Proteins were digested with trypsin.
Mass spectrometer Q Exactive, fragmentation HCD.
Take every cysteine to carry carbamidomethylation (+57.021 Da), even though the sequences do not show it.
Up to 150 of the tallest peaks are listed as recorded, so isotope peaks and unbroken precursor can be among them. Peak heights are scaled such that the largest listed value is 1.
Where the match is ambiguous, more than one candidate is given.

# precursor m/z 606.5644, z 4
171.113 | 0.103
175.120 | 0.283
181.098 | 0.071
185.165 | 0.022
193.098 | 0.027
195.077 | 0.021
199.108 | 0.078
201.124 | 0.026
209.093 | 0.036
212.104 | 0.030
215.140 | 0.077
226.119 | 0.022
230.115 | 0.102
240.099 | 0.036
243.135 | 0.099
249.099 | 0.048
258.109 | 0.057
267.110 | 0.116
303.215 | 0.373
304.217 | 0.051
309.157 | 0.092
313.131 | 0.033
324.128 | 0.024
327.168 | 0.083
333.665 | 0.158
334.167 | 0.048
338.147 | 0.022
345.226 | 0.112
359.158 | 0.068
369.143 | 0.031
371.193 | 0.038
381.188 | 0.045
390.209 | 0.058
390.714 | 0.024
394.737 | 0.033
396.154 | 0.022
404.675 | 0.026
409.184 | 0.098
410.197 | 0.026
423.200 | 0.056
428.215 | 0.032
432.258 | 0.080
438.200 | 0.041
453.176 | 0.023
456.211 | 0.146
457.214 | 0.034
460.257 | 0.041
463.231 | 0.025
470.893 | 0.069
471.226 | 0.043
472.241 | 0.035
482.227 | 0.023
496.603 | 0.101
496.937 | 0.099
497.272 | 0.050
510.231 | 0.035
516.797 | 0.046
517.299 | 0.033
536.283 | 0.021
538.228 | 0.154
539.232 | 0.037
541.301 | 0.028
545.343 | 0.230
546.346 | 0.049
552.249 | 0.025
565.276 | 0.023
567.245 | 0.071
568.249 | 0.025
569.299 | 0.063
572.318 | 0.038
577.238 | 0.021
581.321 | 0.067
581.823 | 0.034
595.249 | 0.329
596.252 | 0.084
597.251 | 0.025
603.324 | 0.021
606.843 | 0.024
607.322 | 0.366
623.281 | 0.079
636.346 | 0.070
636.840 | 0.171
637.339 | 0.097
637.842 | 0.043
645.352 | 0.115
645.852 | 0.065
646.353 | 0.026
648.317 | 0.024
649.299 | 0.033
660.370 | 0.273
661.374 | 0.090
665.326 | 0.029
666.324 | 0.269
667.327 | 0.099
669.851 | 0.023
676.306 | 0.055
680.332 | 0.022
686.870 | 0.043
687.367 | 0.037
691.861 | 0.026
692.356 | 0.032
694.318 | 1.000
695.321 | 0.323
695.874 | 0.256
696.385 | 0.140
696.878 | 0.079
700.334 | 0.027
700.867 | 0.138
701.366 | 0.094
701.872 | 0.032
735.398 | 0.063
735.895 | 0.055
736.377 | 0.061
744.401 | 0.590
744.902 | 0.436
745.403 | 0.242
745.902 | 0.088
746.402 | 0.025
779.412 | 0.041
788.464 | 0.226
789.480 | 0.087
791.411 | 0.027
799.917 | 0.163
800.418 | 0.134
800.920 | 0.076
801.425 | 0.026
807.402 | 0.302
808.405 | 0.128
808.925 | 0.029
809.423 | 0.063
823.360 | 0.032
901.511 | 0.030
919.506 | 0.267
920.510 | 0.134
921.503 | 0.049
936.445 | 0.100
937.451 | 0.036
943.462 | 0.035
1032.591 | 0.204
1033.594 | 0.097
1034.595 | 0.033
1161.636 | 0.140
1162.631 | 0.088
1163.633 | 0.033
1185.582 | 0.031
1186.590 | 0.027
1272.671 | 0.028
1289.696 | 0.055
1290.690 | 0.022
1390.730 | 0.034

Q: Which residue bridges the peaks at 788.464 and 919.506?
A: The two peaks differ by 131.042; this matches methionine (M), residue mass 131.040.

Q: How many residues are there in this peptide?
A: Its length is 21 residues.

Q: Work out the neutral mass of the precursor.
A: The expression (m/z − 1.00728) × 4 evaluates to 2422.228 Da.

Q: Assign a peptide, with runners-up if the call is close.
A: AAEHEGVIEPTQELMKDIEKR, probability 99%

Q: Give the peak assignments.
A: 694.318 -> b7; 744.401 -> y12++; 744.902 -> y12++ iso1; 303.215 -> y2; 595.249 -> b6; 695.321 -> b7 iso1; 807.402 -> b8; 175.120 -> y1; 660.370 -> y5; 666.324 -> a7; 919.506 -> y7; 695.874 -> y11++; 745.403 -> y12++ iso2; 545.343 -> y4; 788.464 -> y6; 1032.591 -> y8; 636.840 -> y10-NH3++; 799.917 -> y13-H2O++; 538.228 -> b5; 456.211 -> int EPTQ; 1161.636 -> y9; 800.418 -> y13-H2O++ iso1; 920.510 -> y7 iso1; 808.405 -> b8 iso1; 267.110 -> int EH; 645.352 -> y10++; 171.113 -> int PT-CO; 230.115 -> int TQ; 496.603 -> y12+++; 936.445 -> b9; 243.135 -> int IE; 496.937 -> y12+++ iso1; 667.327 -> a7 iso1; 409.184 -> b4; 637.339 -> y10-NH3++ iso1; 1033.594 -> y8 iso1; 309.157 -> int PTQ-H2O; 661.374 -> y5 iso1; 745.902 -> y12++ iso3; 1162.631 -> y9 iso1; 596.252 -> b6 iso1; 327.168 -> int PTQ; 432.258 -> y3; 199.108 -> int PT; 215.140 -> int IE-CO; 800.920 -> y13-H2O++ iso2; 181.098 -> int PT-H2O; 636.346 -> y10-H2O++; 359.158 -> int TQE; 581.321 -> y9++; 645.852 -> y10++ iso1; 735.398 -> y12-H2O++; 569.299 -> int PTQEL; 258.109 -> int QE; 423.200 -> int HEGV; 1289.696 -> y10; 735.895 -> y12-H2O++ iso1; 676.306 -> b7-H2O; 304.217 -> y2 iso1; 497.272 -> y12+++ iso2; 546.346 -> y4 iso1; 249.099 -> int EH-H2O; 516.797 -> y8++; 381.188 -> a4; 686.870 -> y11-H2O++; 637.842 -> y10-NH3++ iso2; 779.412 -> a8; 460.257 -> y7++; 572.318 -> y9-H2O++; 371.193 -> int QEL; 539.232 -> b5 iso1; 687.367 -> y11-H2O++ iso1; 937.451 -> b9 iso1; 240.099 -> int QE-H2O; 510.231 -> a5; 472.241 -> int TQEL; 1390.730 -> y11; 457.214 -> int EPTQ iso1; 581.823 -> y9++ iso1; 394.737 -> y6++; 517.299 -> y8++ iso1; 1034.595 -> y8 iso2; 1163.633 -> y9 iso2; 212.104 -> int TQ-H2O; 808.925 -> y13++; 1272.671 -> y10-NH3; 700.334 -> int PTQELM; 801.425 -> y13-H2O++ iso3; 646.353 -> y10++ iso2; 597.251 -> b6 iso2; 453.176 -> int EHEG; 338.147 -> int AEH; 396.154 -> int EHE; 1290.690 -> y10 iso1; 577.238 -> b6-H2O

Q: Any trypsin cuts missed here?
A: 2 left uncut: after K16 and K20.

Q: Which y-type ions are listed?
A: y1, y2, y3, y4, y5, y6, y7, y8, y9, y10, y11, y12 and y13.

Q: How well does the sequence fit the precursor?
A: +5.1 ppm, based on a calculated m/z of 606.5613.

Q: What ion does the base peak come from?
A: m/z 694.318 is labelled b7, which refers to the first 7 residues (AAEHEGV), charge 1+.